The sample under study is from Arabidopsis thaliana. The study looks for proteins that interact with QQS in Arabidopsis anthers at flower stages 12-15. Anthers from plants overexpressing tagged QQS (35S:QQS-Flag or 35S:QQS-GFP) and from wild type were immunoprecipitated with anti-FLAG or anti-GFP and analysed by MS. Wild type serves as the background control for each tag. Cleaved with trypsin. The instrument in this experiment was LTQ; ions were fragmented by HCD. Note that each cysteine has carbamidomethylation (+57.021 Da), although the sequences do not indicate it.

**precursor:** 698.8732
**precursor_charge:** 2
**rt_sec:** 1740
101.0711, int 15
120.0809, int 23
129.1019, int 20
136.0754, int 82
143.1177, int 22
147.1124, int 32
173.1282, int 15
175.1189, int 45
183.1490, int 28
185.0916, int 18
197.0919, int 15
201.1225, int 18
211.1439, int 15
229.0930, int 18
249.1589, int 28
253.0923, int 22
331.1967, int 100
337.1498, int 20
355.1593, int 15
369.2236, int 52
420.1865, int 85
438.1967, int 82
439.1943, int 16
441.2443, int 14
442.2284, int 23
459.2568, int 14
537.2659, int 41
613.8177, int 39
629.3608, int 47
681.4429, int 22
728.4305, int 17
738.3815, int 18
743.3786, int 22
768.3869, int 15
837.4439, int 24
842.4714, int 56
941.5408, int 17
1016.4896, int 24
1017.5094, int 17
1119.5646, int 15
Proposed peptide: GIPICIATGTHTR (0.80); or none of these (0.20)
Fragment assignments: 175.1189: y(1), 743.3786: y(7), 1016.4896: y(9), 613.8177: y(11) 2+, 143.1177: a(2)